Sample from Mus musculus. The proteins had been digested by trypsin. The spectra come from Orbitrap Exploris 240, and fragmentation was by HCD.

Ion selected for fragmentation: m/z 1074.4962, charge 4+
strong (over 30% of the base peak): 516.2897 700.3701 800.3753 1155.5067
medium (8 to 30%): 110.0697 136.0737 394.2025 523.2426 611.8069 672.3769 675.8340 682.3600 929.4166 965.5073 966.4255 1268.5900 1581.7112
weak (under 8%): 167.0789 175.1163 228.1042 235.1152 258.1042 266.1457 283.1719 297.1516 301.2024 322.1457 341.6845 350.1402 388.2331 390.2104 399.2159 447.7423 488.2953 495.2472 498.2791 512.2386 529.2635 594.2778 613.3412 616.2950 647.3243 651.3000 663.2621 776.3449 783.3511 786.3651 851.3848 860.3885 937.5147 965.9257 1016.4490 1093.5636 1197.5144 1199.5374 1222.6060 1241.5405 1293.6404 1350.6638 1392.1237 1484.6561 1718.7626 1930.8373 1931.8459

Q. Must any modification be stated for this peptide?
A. Yes, the peptide bears a TMT 6/10/11-plex tag on the N-terminus.

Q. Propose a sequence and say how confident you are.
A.
1. [+229.1629]-ASQPSPPAQEAGYSTLAQSYTPDHPSELPEEPSSPQER [confident]

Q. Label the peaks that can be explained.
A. imm H 110.07 | imm Y 136.07 | y(1) 175.12 | internal HP 235.12 | internal QE 258.10 | internal PPA 266.15 | internal PAQ 297.15 | b(1) 301.20 | internal HPS 322.15 | internal PDH 350.14 | b(2) 388.23 | internal PPAQ 394.20 | a(3) 488.30 | b(3)-H2O 498.28 | y(4)-NH3 512.24 | b(3) 516.29 | internal PPAQE 523.24 | y(4) 529.26 | internal PPAQEA 594.28 | b(4) 613.34 | y(5) 616.30 | internal PDHPSE 663.26 | a(5) 672.38 | b(5)-H2O 682.36 | b(5) 700.37 | y(7)-NH3 783.35 | y(7) 800.38 | y(8) 929.42 | a(8) 937.51 | b(8) 965.51 | y(17)(2+) 965.93 | y(17)(2+) 13C 966.43 | y(18)(2+) 1016.45 | b(9) 1093.56 | y(10) 1155.51 | b(10) 1222.61 | y(11) 1268.59 | b(11) 1293.64 | b(12) 1350.66 | y(13) 1484.66 | y(14) 1581.71 | y(15) 1718.76 | y(17) 1930.84 | y(17) 13C 1931.85

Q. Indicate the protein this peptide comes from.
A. Microtubule-associated protein 2 (Map2, P20357), residues 622 to 659.

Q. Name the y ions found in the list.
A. y1, y4, y5, y7, y8, y10, y11, y13, y14, y15, y17 and y18.

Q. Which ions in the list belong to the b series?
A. b1, b2, b3, b4, b5, b8, b9, b10, b11 and b12.